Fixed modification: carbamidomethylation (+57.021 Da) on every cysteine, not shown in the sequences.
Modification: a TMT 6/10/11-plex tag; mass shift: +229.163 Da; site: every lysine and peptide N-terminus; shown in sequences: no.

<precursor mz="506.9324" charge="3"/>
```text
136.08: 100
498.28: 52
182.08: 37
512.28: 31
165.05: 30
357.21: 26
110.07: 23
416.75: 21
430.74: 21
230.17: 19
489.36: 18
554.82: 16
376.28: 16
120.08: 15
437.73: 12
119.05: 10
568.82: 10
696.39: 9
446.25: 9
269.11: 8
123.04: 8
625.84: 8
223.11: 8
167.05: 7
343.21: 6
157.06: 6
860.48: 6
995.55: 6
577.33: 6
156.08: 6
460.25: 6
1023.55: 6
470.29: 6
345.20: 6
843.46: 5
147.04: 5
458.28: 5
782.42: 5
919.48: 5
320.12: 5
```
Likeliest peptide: TRPEFYLNSY - 99%
Modified residues: only the fixed ones | Intensity explained: 52% | Bond coverage: 6 of 9 | Source protein: Collagen alpha-3(VI) chain (COL6A3, P12111) | Protein positions: 1076-1085 | Taxon: Homo sapiens | Precursor neutral mass: 1517.775 Da | Cleavage: one end was not made by the enzyme | Stretches of unproven order: T1-E4
Peak annotations:
ion	m/z
F immonium	120.08
Y immonium	136.08
y1	182.08
intact tag	230.17
y2	269.11
b4++	357.21
b5++	430.74
b2-NH3	470.29
b6++	512.28
b7++	568.82
b8++	625.84
b4-NH3	696.39
b5-NH3	843.46
b5	860.48
a6	995.55
b6	1023.55

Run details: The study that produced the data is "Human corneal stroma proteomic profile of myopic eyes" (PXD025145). The biological source of the sample is Homo sapiens. The sample: run type: fraction series; material: corneal stroma tissue (surgical lenticule); clinical group: myopia; tmt channels: low myopia (3 pools) and high myopia (3 pools); fraction: fraction 8. Protease for the digest: trypsin. Mass spectrometer: Q Exactive. Fragmentation method: HCD.